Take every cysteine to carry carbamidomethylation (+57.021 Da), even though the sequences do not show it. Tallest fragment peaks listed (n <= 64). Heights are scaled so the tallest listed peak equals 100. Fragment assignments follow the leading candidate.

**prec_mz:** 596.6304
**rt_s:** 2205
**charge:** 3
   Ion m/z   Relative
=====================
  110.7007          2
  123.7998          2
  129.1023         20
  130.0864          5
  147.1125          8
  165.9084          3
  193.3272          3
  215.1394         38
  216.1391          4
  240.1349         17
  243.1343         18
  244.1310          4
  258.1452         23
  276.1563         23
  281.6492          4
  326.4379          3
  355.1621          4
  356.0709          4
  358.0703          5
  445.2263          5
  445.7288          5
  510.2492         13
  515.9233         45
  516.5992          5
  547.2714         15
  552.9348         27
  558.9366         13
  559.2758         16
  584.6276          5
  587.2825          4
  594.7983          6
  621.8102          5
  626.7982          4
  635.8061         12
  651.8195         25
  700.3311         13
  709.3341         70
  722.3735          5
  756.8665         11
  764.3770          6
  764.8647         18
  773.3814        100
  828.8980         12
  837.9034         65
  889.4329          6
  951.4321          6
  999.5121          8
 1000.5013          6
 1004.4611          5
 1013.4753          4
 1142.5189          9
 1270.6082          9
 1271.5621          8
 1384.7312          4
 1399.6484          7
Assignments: y1 +K 147.1125, y2 +E 276.1563, y5 +AAE 547.2714, y8 +RAD 889.4329, y8(2+) 445.2263, y9 +D 1004.4611, y10(2+) +L 559.2758, y11(2+) +A 594.7983, y12(2+) +N 651.8195, y13(2+) +D 709.3341, y14(2+) +K 773.3814, y14(3+) 515.9233, y15(2+) +E 837.9034, y15(3+) 558.9366, b2 +IE 243.1343, b14(2+) 756.8665, y1-H2O 129.1023, y1-NH3 130.0864, y2-H2O 258.1452, y13-H2O 1399.6484, y13-H2O(2+) 700.3311, y14-H2O(2+) 764.3770, y14-NH3(2+) 764.8647, y15-H2O(2+) 828.8980, a2 215.1394, internal-KD 244.1310, y8(2+)+i 445.7288
Suggested sequence: IEKDNALDRADAAEEK, 99%
Chemical formula: C73H122N22O30; Monoisotopic mass: 1786.8697 Da; Matched intensity: 76%; Bond coverage: 11 of 15; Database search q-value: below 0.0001; Source protein: Tropomyosin isoforms a/b/d/f (lev-11, Q22866); Protein positions: 13-28; Observed mass: 1786.869 Da; Order not fixed by the main ion series: R9-D11, A12-E14

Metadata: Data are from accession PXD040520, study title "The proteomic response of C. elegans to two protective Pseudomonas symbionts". Material from Caenorhabditis elegans was analysed. Recorded for this sample: material: whole body; genotype: wild type; treatment: Escherichia coli OP50 (control); time: 12 h post L4 (young adult); medium: peptone-free medium plates. The peptides result from digestion with trypsin. Precursors were fragmented using HCD; instrument: Orbitrap Fusion Lumos.